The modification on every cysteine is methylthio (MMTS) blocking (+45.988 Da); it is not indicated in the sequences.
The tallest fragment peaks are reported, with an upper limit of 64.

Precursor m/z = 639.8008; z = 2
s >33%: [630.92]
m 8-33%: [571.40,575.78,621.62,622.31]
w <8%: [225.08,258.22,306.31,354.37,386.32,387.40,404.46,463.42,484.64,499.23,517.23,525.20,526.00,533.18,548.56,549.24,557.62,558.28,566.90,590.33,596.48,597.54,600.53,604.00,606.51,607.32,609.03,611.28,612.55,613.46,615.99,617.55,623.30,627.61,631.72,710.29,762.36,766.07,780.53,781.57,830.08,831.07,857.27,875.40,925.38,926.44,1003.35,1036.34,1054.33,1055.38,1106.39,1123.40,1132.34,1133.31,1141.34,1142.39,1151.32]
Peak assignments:
225.08: b2
463.42: y7^2
517.23: b4
571.40: y9^2
630.92: precursor-H2O^2
762.36: y6
875.40: b7
925.38: y7
926.44: y7+i
1054.33: y8
1055.38: y8+i
Plausible peptides:
- HSEYKTEQEK 99%
Theoretical neutral mass: 1277.5888 Da; Error: -1.4 ppm; Bonds covered: 5 of 9; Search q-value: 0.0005; Protein's organism: Bemisia tabaci

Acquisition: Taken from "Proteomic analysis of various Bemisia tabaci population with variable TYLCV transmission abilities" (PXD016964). The specimen is from Bemisia tabaci. Experimental condition: material: whole adult insects; medium: cotton seedlings. Peptides were produced with trypsin as the protease. These spectra were measured on LTQ Orbitrap Velos. The fragment scans are low resolution (about ±0.5 m/z).